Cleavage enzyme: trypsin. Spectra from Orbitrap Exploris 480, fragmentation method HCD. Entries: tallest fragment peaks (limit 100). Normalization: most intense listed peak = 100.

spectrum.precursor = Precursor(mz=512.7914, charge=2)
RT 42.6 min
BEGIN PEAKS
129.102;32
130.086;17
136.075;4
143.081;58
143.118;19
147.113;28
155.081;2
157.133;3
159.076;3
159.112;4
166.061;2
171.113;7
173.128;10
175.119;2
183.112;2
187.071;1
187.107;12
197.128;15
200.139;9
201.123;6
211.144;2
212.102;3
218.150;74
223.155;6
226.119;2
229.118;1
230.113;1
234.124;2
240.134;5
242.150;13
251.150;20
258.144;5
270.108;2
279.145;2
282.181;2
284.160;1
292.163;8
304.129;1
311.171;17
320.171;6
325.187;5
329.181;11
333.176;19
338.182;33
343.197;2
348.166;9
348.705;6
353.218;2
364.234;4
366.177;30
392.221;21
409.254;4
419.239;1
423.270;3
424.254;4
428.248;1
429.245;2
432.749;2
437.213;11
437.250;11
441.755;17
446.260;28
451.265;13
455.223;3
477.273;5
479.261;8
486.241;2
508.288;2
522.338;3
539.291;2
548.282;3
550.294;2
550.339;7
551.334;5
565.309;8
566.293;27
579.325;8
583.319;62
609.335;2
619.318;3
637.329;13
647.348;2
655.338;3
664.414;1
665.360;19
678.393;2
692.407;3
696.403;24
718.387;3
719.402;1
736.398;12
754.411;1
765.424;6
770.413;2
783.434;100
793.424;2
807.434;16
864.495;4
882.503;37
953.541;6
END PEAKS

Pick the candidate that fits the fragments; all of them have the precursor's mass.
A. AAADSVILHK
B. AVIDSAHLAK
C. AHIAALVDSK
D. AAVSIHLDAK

Option D. In terms of matched b and y ions, the counts are 6 for A, 6 for B, 3 for C and 20 for D.

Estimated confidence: 99%
Peaks accounted for: 147.11 y1, 218.15 y2, 333.18 y3, 446.26 y4, 583.32 y5, 292.16 y5++, 696.40 y6, 348.71 y6++, 783.43 y7, 392.22 y7++, 882.50 y8, 441.76 y8++, 953.54 y9, 477.27 y9++, 143.08 b2, 242.15 b3, 329.18 b4, 579.33 b6, 692.41 b7, 807.43 b8, 129.10 y1-H2O, 130.09 y1-NH3, 200.14 y2-H2O, 201.12 y2-NH3, 428.25 y4-H2O, 565.31 y5-H2O, 566.29 y5-NH3, 678.39 y6-H2O, 765.42 y7-H2O, 864.50 y8-H2O, 432.75 y8-H2O++, 311.17 b4-H2O, 424.25 b5-H2O, 664.41 a7, 143.12 int AV-CO, 159.08 int DA-CO, 159.11 int VS-CO, 171.11 int AV, 187.07 int DA, 187.11 int VS, 223.16 int IH-CO, 229.12 int LD, 240.13 int AVS-H2O, 251.15 int IH, 258.14 int AVS, 320.17 int SIH-H2O, 338.18 int SIH, 364.23 int IHL, 366.18 int HLD, 437.21 int HLDA, 437.25 int VSIH, 451.27 int SIHL, 479.26 int IHLD